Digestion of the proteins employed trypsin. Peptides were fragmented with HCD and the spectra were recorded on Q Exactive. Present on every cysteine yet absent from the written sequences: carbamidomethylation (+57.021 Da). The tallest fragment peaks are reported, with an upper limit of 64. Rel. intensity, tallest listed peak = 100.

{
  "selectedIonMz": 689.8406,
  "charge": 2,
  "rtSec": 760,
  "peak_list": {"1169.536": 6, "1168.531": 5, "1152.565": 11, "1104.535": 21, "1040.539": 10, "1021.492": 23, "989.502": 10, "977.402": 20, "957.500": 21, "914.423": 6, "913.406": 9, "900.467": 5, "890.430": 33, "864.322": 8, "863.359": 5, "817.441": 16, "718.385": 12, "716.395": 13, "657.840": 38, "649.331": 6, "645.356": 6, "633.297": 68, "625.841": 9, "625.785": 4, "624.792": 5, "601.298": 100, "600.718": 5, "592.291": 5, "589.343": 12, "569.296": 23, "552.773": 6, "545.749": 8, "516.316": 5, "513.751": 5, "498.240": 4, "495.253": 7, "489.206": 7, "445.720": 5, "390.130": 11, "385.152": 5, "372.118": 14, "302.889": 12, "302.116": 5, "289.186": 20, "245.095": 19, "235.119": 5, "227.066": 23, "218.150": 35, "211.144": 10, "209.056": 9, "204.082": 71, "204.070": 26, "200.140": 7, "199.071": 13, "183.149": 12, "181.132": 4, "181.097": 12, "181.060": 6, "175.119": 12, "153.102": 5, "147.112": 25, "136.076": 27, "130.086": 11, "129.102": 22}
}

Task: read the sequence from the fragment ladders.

The precursor sits at m/z 689.8406 with charge 2+, so the neutral mass is 1377.667 Da.

y ions in order from the C-terminus, measured from water plus a proton (19.018):
y1 147.112: +128.094 = K
y2 218.150: +71.038 = A
y3 289.186: +71.036 = A
y5 516.316: +227.130 = a gap (could be A + R, or L/I + N, or Q + V, in either order)
y6 645.356: +129.040 = E
y7 716.395: +71.039 = A
y8 817.441: +101.046 = T
y10 1021.492: +204.051 = a gap (could be G + M(+15.99), in either order)
y11 1168.531: +147.039 = M(+15.99)
Taking the last y ion from MH+ leaves 210.14 = a gap (could be L/I + P, in either order)

b fragments, read from the N-terminus, starting with one proton (1.007):
b2 211.144: +210.137 = a gap (could be L/I + P, in either order)
b ion 863.359: +652.215 = a gap that this step does not resolve
b ion 977.402: +114.043 = N

Between the cleavages of b 977.402 and y 289.186, by the precursor mass: 113.09 = L/I

Result: <gap 210.137>M(ox)<gap 204.051>TAENLAAK, incomplete where a mass is shown. L stands for leucine or isoleucine, which have the same mass.

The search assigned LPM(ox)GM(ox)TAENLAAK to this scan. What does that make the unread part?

The gap of 210.137 is LP, calculated 210.137.
The gap of 204.051 is GM(ox), calculated 204.057.
Peptide mass: 1377.663 Da (calculated).

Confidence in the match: 99%
Annotated peaks:
y1 147.112
y2 218.150
y3 289.186
y5 516.316
y6 645.356
y7 716.395
y8 817.441
y10 1021.492
y11 1168.531
y12^2 633.297
b2 211.144
b8 863.359
b9 977.402
y1-H2O 129.102
y1-NH3 130.086
y2-H2O 200.140
y10-CH4SO 957.500
y11-CH4SO 1104.535
y12-CH4SO^2 601.298
b5-CH4SO 498.240
b9-CH4SO 913.406
a2 183.149
precursor-CH4SO^2 657.840
int. PM(ox)G 302.116
y11 isotope 1169.536